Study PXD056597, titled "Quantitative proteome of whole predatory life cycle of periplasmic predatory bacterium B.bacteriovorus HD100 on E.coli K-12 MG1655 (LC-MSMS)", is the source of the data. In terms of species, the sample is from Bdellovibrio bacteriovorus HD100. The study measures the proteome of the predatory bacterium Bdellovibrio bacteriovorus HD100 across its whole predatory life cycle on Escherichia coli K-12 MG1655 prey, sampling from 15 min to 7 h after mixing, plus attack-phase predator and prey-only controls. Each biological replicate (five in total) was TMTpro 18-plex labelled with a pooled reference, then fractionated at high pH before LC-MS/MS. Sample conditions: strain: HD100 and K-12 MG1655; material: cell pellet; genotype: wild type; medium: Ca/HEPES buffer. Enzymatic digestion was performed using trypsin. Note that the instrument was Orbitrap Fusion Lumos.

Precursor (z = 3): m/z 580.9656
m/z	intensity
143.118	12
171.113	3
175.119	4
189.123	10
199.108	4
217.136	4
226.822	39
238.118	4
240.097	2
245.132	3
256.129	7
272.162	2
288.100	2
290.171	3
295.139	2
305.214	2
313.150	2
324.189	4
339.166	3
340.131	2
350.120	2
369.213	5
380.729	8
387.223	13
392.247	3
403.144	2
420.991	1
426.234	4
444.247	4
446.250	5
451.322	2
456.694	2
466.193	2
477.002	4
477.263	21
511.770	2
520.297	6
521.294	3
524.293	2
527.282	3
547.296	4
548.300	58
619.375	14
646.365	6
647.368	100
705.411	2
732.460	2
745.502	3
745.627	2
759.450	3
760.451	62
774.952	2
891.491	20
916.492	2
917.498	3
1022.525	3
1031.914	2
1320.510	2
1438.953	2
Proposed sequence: [+304.2071]-GDAVIMMSSTGPTGI
Est. probability: 0.99
Mods: a TMTpro tag on the N-terminus; Precursor error: -0.5 ppm; Explained intensity: 71%; Observed mass: 1739.875 Da
Peaks accounted for:
189.123	y2
290.171	y3
387.223	y4
444.247	y5
477.263	b2
548.300	b3
647.368	b4
760.451	b5
891.491	b6
1022.525	b7
171.113	y2-H2O
272.162	y3-H2O
369.213	y4-H2O
426.234	y5-H2O
527.282	y6-H2O
619.375	a4
732.460	a5
199.108	PT internal
217.136	IM-CO internal
238.118	TGP-H2O internal
245.132	IM internal
256.129	TGP internal
313.150	GPTG internal
350.120	MMS internal
305.214	intact tag